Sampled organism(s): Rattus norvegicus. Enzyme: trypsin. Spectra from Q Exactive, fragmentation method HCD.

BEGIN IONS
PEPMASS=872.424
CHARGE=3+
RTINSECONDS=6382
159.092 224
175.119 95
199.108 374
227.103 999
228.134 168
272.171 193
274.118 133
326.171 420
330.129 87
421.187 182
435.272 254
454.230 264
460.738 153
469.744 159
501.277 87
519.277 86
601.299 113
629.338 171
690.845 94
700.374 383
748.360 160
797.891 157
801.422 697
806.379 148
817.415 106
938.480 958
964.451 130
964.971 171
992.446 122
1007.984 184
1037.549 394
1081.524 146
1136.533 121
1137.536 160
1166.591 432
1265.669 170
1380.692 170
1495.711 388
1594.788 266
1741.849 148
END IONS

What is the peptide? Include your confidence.
PEVQFSWFVDDVEVHTAQTQPR
Confidence: near certain, 99%

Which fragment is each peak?
y1 175.119 | y2 272.171 | y4 501.277 | y5 629.338 | y6 700.374 | y7 801.422 | y8 938.480 | y8 2+ 469.744 | y9 1037.549 | y9 2+ 519.277 | y10 1166.591 | y11 1265.669 | y12 1380.692 | y12 2+ 690.845 | y13 1495.711 | y13 2+ 748.360 | y14 1594.788 | y14 2+ 797.891 | y15 1741.849 | y17 2+ 1007.984 | y18 2+ 1081.524 | b2 227.103 | b3 326.171 | b4 454.230 | b5 601.299 | y8-H2O 2+ 460.738 | y19-H2O 2+ 1136.533 | a2 199.108 | int VQ 228.134 | int SW 274.118 | int VDD 330.129 | int FSW 421.187 | imm W 159.092

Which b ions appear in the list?
b2, b3, b4 and b5.

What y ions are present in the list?
y1, y2, y4, y5, y6, y7, y8, y9, y10, y11, y12, y13, y14, y15, y17 and y18.

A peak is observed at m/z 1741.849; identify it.
m/z 1741.849, ion y15, the last 15 residues (FVDDVEVHTAQTQPR), charge 1+.